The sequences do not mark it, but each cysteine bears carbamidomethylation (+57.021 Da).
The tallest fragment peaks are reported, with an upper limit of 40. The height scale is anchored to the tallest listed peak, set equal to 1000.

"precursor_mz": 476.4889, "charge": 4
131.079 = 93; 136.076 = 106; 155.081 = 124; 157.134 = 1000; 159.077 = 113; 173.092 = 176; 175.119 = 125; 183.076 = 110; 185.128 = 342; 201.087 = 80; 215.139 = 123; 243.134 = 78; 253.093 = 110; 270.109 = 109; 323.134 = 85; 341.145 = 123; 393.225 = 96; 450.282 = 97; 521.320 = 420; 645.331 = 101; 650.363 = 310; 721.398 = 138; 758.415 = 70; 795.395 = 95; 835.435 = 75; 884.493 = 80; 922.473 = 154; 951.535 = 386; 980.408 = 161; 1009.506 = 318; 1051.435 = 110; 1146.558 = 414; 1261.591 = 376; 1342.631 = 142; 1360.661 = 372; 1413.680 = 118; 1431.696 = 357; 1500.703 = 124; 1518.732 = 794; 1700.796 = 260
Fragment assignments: y3 450.282, y4 521.320, y5 650.363, y6 721.398, y7 835.435, y8 922.473, y9 1009.506, y10 1146.558, y11 1261.591, y12 1360.661, y13 1431.696, y14 1518.732, b2 185.128, y13-H2O 1413.680, y16-H2O 1700.796, a2 157.134, int AS 159.077, int EA-CO 173.092, int EA-H2O 183.076, int EA 201.087, int LE-CO 215.139, int LE 243.134, int DH 253.093
Best hit: ALEASAVDHSSNAEAFRK
Probability: 99%
Elemental formula: C80H127N25O29; Theoretical neutral mass: 1901.9232 Da; Mass error: +1.8 ppm; Matched intensity: 75%; Bond coverage: 13 of 17; Species: Sordaria macrospora; Neutral mass: 1901.926 Da; Order not fixed by the main ion series: A1-L2, E3-A4, F16-K18

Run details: Source organism: Sordaria macrospora. Sample details: strain: R19027 (wild type); genotype: wild type; genome: PRJNA391581; material: mycelium; time: 7 days; medium: BMM liquid medium; method: trypsin digestion, pH 8. The digesting enzyme was trypsin.